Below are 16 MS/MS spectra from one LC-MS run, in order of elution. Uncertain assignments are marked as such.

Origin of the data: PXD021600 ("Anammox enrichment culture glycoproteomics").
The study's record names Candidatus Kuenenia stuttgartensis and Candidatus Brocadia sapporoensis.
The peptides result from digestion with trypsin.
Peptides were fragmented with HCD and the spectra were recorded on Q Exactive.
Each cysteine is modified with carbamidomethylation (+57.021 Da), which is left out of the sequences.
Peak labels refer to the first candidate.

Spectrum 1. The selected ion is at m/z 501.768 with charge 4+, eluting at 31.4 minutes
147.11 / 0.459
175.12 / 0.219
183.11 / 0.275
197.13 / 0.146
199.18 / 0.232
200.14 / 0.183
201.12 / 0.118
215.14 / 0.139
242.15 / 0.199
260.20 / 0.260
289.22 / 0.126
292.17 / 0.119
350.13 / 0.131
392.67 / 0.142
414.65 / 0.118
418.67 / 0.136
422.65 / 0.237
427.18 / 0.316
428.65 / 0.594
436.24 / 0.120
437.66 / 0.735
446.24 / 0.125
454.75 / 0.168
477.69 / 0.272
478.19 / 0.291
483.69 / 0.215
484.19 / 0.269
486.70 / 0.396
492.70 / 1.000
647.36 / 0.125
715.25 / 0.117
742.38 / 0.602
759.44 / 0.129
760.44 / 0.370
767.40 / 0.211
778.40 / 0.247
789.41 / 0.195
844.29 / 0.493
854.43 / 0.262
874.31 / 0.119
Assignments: y1 +K at 147.11; y2 +K[+14.0157] at 289.22; y6 at 767.40; y7 +S at 854.43; b9-H2O²⁺ at 446.24; a2 at 200.14
Best match: QVAKPNAEAQLSGEEYK[+14.0157]K
Estimated probability: 25%
Alternative assignments: QVAKPNAEAQLSGE[+14.0157]EYKK, probability 5%; QVAKPNAEAQLSGEE[+14.0157]YKK, probability 5%

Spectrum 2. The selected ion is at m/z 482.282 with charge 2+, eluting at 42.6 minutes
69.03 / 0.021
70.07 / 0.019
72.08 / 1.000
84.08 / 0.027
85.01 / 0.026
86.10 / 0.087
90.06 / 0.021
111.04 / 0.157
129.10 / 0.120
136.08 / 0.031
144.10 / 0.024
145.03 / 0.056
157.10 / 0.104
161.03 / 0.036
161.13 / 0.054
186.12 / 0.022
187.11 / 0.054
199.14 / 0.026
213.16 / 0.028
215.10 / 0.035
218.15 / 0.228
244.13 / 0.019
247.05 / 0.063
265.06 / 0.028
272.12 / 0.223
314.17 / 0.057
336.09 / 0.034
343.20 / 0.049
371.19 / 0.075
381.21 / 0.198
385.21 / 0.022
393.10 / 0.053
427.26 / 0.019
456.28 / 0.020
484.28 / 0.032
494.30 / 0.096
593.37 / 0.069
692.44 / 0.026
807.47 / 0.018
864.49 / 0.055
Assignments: none
Best match: unknown

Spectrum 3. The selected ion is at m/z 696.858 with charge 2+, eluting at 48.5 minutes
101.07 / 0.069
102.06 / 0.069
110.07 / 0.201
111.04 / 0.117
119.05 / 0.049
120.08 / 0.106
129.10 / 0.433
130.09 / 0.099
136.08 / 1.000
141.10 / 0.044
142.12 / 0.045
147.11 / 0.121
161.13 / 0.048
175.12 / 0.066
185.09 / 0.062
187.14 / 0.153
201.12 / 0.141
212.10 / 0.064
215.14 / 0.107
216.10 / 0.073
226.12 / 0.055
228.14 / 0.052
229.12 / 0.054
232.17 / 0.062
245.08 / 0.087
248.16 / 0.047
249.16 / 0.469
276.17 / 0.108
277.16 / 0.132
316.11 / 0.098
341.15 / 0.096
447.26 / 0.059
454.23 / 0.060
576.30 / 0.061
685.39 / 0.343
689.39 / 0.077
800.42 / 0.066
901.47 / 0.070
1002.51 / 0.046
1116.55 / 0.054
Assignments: y1 +K at 147.11; y6 at 685.39; y7 +D at 800.42; y8 +T at 901.47; y9 +T at 1002.51; y10 +N at 1116.55; b2 +YL at 277.16; y1-H2O at 129.10; y1-NH3 at 130.09; y2-NH3 at 201.12; a2 at 249.16; int. PN at 212.10; int. NT at 216.10; int. LN at 228.14; Imm-Y at 136.08
Best match: YLNTTDPNE[+14.0157]LAK
Estimated probability: 65%

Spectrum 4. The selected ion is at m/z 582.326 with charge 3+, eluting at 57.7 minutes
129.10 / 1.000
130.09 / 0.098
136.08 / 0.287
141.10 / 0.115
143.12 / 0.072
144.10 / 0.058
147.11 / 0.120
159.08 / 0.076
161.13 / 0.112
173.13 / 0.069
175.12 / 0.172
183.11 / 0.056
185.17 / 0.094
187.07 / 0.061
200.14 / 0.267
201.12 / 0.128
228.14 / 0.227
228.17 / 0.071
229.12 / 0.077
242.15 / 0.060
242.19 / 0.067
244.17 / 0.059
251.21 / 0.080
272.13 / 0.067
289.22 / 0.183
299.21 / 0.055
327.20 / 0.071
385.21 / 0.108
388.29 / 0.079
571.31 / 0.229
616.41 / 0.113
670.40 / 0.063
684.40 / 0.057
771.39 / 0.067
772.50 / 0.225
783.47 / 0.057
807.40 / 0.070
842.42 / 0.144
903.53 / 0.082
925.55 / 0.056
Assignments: y1 +K at 147.11; y2 +K[+14.0157] at 289.22; y3 +V at 388.29; y5 +DI at 616.41; y7 +GV at 772.50; y8 +M at 903.53; b2 +LK at 242.19; b7 at 771.39; b8 +A at 842.42; y1-H2O at 129.10; y1-NH3 at 130.09; int. GVD at 272.13; int. GVDI at 385.21
Best match: LKLDGDEAMGVDIVK[+14.0157]K
Estimated probability: 85%

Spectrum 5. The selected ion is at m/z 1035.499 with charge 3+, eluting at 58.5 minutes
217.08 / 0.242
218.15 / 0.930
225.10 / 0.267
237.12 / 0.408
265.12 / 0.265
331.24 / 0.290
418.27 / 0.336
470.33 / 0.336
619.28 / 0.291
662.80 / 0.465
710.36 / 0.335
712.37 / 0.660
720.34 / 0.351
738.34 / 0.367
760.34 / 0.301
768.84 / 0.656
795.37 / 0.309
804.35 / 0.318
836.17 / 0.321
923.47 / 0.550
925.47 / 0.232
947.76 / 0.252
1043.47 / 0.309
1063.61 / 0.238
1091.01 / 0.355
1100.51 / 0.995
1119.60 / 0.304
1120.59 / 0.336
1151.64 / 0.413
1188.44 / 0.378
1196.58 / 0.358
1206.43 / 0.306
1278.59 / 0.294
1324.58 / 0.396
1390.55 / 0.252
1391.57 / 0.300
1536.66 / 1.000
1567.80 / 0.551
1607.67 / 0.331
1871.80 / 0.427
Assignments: y2 +AK at 218.15; y3 +L at 331.24; y4 +S at 418.27; y6 +YM at 712.37; y9 +SED at 1043.47; y10 +G at 1100.51; y11²⁺ +H at 619.28; y12 +S at 1324.58; y12²⁺ at 662.80; y14 +PD at 1536.66; y14²⁺ at 768.84; y15 +A at 1607.67; y15²⁺ at 804.35; y17 +TY at 1871.80; y20²⁺ +PVI at 1091.01; b7 at 738.34; b8 +G at 795.37; b9 +K at 923.47; b11 +PV at 1119.60; b15 at 1567.80; y14-NH3²⁺ at 760.34; b7-H2O at 720.34; b18-NH3²⁺ at 925.47; int. SE at 217.08; int. SH at 225.10; int. TY-CO at 237.12; int. TY at 265.12
Best match: LSESPSHGKPVITYAPDSHGSEDYMSLAK picked at isotope +1
Estimated probability: 99%

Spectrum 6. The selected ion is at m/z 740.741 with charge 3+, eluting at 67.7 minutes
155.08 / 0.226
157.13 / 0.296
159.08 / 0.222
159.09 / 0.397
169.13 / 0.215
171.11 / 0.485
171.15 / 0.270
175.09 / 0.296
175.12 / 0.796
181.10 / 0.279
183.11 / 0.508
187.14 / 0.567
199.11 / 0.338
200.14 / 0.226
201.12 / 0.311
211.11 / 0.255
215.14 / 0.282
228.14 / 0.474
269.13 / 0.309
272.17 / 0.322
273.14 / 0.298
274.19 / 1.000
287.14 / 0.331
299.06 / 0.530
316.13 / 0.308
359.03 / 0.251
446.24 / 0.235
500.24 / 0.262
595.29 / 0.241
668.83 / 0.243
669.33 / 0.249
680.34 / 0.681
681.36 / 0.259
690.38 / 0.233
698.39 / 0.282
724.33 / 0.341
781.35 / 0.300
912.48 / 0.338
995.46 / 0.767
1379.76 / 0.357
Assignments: y8 at 912.48; y12 at 1379.76; y12²⁺ at 690.38; b2 +LN at 228.14; b2-NH3 at 211.11; a2 at 200.14
Best match: LNPTVSDLPEKLSLEHEGIK picked at isotope +1
Estimated probability: 60%

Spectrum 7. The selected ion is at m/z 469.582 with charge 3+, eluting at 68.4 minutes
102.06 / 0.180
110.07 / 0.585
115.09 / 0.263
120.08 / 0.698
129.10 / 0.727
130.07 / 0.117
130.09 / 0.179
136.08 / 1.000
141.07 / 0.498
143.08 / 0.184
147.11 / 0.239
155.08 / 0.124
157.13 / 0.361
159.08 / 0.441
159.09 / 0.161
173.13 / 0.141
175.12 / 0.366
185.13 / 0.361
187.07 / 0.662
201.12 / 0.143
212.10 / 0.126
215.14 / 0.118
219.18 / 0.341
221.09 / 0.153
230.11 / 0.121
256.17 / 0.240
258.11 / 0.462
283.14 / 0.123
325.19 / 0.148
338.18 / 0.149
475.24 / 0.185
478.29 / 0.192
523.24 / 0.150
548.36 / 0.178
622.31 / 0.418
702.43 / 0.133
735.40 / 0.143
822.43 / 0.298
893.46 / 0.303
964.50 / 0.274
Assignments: y1 +R at 175.12; y2 +Y at 338.18; y3 +H at 475.24; y4 +F at 622.31; y5 +I at 735.40; y6 +S at 822.43; y7 +A at 893.46; y8 +A at 964.50; b2 +AD at 187.07; b3 +A at 258.11; a2 at 159.08; a3 at 230.11; int. AA-CO at 115.09; int. AA at 143.08; int. AL-CO at 157.13; int. SI-CO at 173.13; int. AL at 185.13; int. SI at 201.12; int. AAL at 256.17; Imm-H at 110.07; Imm-F at 120.08; Imm-Y at 136.08
Best match: ADAALAASIFHYR picked at isotope +1
Estimated probability: 99%

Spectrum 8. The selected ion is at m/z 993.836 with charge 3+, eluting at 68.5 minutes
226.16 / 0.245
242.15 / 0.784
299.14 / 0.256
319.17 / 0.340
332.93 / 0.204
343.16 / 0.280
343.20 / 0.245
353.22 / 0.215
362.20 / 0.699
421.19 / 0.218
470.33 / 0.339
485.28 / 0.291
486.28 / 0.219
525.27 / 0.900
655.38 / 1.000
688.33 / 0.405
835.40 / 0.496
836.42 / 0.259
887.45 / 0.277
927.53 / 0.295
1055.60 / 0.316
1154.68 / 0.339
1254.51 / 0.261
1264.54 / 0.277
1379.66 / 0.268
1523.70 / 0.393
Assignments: y3 +SQK at 362.20; y4 +Y at 525.27; y5 +Y at 688.33; y6 +F at 835.40; y11 at 1379.66; y13 +GS at 1523.70; b3 +AVA at 242.15; b7 at 655.38; int. PK at 226.16
Best match: AVAEGKVPKPVSEYGSSTDQIFYYSQK picked at isotope +1
Estimated probability: 90%

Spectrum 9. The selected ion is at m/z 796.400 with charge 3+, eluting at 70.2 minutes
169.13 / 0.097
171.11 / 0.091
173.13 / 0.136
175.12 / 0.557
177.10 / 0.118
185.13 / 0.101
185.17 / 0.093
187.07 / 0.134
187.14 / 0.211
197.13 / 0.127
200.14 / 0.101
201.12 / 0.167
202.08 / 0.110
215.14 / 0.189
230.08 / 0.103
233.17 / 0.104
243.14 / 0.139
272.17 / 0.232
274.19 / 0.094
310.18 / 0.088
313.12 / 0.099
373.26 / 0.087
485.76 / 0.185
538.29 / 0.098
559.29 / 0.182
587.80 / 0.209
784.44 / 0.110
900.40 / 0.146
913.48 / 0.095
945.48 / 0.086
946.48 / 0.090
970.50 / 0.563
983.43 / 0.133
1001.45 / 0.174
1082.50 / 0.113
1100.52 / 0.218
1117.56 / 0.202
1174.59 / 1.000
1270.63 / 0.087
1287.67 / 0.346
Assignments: y1 +R at 175.12; y2 +V at 274.19; y3 +V at 373.26; y7 at 784.44; y8 +E at 913.48; y9 +G at 970.50; y9²⁺ at 485.76; y10 +F at 1117.56; y10²⁺ at 559.29; y11 +G at 1174.59; y11²⁺ at 587.80; y12 +I at 1287.67; b7 at 900.40; b8 +T at 1001.45; b9 +V at 1100.52; b11 +IG at 1270.63; y4-NH3²⁺ at 243.14; b8-H2O at 983.43; b9-H2O at 1082.50; int. IG at 171.11; int. TV-CO at 173.13; int. GE at 187.07; int. TV at 201.12; int. ND-CO at 202.08; int. ND at 230.08
Best match: KFTMYNDTVIGFGED[-18.0106]GKEVVR
Estimated probability: 70%
Alternative assignments: KFTMYNDTVIGFGEDGKE[-18.0106]VVR, probability 15%

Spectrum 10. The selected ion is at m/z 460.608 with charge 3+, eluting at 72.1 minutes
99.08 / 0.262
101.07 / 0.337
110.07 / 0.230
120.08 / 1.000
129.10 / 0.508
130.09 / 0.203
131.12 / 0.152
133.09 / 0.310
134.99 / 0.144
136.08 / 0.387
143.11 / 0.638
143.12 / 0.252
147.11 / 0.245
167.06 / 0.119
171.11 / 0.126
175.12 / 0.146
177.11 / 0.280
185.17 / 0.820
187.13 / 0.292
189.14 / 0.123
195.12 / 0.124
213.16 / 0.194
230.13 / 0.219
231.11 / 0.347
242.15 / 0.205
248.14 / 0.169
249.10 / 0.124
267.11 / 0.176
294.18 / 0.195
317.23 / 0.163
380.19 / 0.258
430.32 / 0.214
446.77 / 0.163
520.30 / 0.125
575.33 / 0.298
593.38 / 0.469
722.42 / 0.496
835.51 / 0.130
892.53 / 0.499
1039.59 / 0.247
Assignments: y1 +R at 175.12; y2 +K[+14.0157] at 317.23; y3 +L at 430.32; y4 +Y at 593.38; y5 +E at 722.42; y6 +L at 835.51; y7 +G at 892.53; y7²⁺ at 446.77; y8 +F at 1039.59; y8²⁺ at 520.30; b2 +VL at 213.16; y9-H2O²⁺ at 575.33; a2 at 185.17; int. GL-CO at 143.12; int. GL at 171.11; int. LQ at 242.15; Imm-Q at 101.07; Imm-F at 120.08; Imm-Y at 136.08
Best match: VLQFGLEYLK[+14.0157]R
Estimated probability: 55%
Alternative assignments: VLQFGLEYLKR[+14.0157], probability 30%

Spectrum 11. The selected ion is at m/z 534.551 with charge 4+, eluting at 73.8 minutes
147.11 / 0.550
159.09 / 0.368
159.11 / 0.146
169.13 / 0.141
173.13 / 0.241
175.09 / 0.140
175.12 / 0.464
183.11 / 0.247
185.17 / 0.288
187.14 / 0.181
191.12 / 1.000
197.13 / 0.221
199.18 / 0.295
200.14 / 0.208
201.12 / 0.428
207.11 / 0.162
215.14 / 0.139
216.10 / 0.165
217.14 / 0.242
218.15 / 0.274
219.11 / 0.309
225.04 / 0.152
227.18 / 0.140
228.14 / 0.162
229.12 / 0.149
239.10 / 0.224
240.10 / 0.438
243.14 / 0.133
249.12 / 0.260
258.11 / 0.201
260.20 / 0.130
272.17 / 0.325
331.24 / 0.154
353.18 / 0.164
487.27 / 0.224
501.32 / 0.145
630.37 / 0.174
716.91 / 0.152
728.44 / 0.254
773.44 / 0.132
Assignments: y1 +K at 147.11; y2 +A at 218.15; y3 +L at 331.24; y12²⁺ at 716.91; y13²⁺ +L at 773.44; b2 +AF at 219.11; y2-H2O at 200.14; y2-NH3 at 201.12; a2 at 191.12
Best match: AFEQLLNEEKTHLHLLAK picked at isotope +1
Estimated probability: 85%

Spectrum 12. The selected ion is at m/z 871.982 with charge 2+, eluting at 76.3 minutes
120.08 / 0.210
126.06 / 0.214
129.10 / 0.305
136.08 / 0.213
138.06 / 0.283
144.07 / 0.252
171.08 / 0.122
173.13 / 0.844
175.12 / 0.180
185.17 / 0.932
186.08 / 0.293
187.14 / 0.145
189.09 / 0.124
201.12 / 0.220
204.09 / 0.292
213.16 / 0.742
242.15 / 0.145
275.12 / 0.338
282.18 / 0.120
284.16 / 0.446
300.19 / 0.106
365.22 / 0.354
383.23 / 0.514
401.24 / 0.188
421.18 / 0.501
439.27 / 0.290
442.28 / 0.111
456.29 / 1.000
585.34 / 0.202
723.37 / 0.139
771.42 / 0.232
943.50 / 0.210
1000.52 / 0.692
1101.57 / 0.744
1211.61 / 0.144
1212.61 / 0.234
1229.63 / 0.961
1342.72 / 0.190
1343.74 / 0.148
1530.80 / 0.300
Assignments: y1 +R at 175.12; y4 +PLG at 442.28; y5 +E[+14.0157] at 585.34; y6 +W at 771.42; y8 +AT at 943.50; y9 +G at 1000.52; y10 +T at 1101.57; y11 +Q at 1229.63; y12 +I at 1342.72; y14 +ST at 1530.80; b2 +VI at 213.16; b3 +S at 300.19; b4 +T at 401.24; y11-H2O at 1211.61; y11-NH3 at 1212.61; b3-H2O at 282.18; b4-H2O at 383.23; a2 at 185.17; int. ST-H2O at 171.08; int. IS-CO at 173.13; int. ST at 189.09; int. IS at 201.12; int. IQ at 242.15
Best match: VISTIQTGATWE[+14.0157]PLGR
Estimated probability: 25%
Alternative assignments: VISTIQTGATWEPLGR[+14.0157], probability 10%

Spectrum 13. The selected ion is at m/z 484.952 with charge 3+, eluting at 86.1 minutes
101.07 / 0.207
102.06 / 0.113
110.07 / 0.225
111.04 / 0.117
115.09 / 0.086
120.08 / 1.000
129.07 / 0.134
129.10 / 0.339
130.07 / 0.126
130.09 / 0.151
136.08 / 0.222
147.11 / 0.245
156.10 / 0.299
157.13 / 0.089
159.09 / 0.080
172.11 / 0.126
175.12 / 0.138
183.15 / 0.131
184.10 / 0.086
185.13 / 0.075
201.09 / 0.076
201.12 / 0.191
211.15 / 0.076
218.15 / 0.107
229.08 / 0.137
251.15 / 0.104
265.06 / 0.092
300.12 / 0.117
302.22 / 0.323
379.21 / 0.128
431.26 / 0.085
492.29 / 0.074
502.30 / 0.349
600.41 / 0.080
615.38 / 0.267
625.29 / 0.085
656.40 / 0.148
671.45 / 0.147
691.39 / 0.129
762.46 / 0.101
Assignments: y1 +R at 175.12; y3 +E[+14.0157]I at 431.26; y4 +A at 502.30; y5 +L at 615.38; y6 +F at 762.46; b2 +IH at 251.15; b3 +Q at 379.21; b4 +L at 492.29; b6 +QA at 691.39; Imm-Q at 101.07; Imm-H at 110.07; Imm-F at 120.08
Best match: IHQLQAFLAE[+14.0157]IR
Estimated probability: 70%
Alternative assignments: IHQLQAFLAEIR[+14.0157], probability 10%

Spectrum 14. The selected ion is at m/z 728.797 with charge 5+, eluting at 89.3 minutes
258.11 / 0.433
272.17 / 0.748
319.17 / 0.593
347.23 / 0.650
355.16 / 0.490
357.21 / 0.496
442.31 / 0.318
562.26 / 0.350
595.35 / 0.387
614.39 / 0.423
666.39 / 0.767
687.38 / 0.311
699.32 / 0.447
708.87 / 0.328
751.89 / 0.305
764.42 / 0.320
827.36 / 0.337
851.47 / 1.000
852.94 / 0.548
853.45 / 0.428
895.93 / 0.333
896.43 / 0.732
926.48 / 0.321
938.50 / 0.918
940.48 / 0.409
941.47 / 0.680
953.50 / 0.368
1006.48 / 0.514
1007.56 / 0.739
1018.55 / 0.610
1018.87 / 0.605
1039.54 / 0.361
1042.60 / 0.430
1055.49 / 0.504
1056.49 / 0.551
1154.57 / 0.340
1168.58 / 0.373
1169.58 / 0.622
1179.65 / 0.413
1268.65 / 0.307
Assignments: y3 +SIK at 347.23; y6 +GPI at 614.39; y10 at 1042.60; y11 +H at 1179.65; y27³⁺ at 1018.55; y4-H2O at 442.31; b16-NH3²⁺ at 852.94; int. AEG at 258.11; int. PQE at 355.16
Best match: IIAEGTPQEIQDSKNPIVHQFIHGELEGPISIK picked at isotope +2
Estimated probability: 50%
Alternative assignments: IIAEGTPQ[+0.9840]EIQDSKNPIVHQFIHGELEGPISIK picked at isotope +1, probability 5%

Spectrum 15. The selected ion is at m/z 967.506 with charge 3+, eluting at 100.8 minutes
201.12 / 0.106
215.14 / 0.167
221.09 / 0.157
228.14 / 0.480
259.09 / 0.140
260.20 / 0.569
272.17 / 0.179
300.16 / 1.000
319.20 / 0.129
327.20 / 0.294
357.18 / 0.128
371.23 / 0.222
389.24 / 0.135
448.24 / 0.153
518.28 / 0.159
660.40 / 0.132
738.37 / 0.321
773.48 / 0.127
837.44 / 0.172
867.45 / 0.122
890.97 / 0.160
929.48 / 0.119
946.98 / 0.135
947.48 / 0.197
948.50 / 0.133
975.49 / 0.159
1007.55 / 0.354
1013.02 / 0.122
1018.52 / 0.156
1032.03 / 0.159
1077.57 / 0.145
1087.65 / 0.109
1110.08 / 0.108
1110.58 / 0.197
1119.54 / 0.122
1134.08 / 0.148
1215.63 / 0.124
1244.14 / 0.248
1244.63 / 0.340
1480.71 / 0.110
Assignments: y2 +LK at 260.20; y3 +E at 389.24; y4 +E at 518.28; y6 +GY at 738.37; y7 +V at 837.44; y9 +GI at 1007.55; y15²⁺ at 890.97; y16²⁺ +D at 948.50; y17²⁺ +E at 1013.02; y19²⁺ +NK at 1134.08; y21²⁺ +GY at 1244.14; y22³⁺ +L at 867.45; y24³⁺ +GE at 929.48; b3 +LGE at 300.16; b10 at 1119.54; b16²⁺ at 946.98; b17²⁺ +G at 975.49; b18²⁺ +I at 1032.03; b20²⁺ +VG at 1110.08; y3-H2O at 371.23; int. GY at 221.09; int. EE at 259.09; int. GIVG at 327.20; int. GELG at 357.18; b16²⁺ isotope at 947.48; b20²⁺ isotope at 1110.58
Best match: LGELGYNKEDIIRFEDGIVGYEELK picked at isotope +1
Estimated probability: 99%

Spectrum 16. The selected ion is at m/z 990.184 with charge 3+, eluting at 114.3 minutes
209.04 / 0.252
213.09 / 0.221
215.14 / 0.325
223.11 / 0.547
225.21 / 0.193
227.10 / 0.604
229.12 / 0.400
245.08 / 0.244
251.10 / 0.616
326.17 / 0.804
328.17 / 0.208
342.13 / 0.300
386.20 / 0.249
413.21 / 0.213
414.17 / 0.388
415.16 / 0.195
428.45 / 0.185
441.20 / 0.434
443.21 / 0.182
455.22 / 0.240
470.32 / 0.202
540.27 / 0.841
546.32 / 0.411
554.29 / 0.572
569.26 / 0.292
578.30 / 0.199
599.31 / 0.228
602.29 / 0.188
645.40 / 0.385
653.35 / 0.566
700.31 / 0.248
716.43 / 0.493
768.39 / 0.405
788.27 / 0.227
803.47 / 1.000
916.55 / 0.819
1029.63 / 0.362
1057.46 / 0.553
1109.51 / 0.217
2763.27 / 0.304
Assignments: y5 at 546.32; y6 +V at 645.40; y7 +A at 716.43; y8 +S at 803.47; y9 +L at 916.55; y10 +I at 1029.63; b2 +ID at 229.12; b3 +P at 326.17; b4 +E at 455.22; b5 +V at 554.29; b6 +V at 653.35; b7 +D at 768.39; b10 +PED at 1109.51; int. DP at 213.09; int. PE at 227.10; int. ED at 245.08; int. DPE at 342.13; int. DPEV at 441.20; int. PEVVD at 540.27; int. PEDVQ at 569.26
Best match: IDPEVVDPEDVQMLEDLILSAVSQALK picked at isotope +2
Estimated probability: 70%
Alternative assignments: IDPEVVDPEDVQ[+0.9840]MLEDLILSAVSQALK picked at isotope +1, probability 25%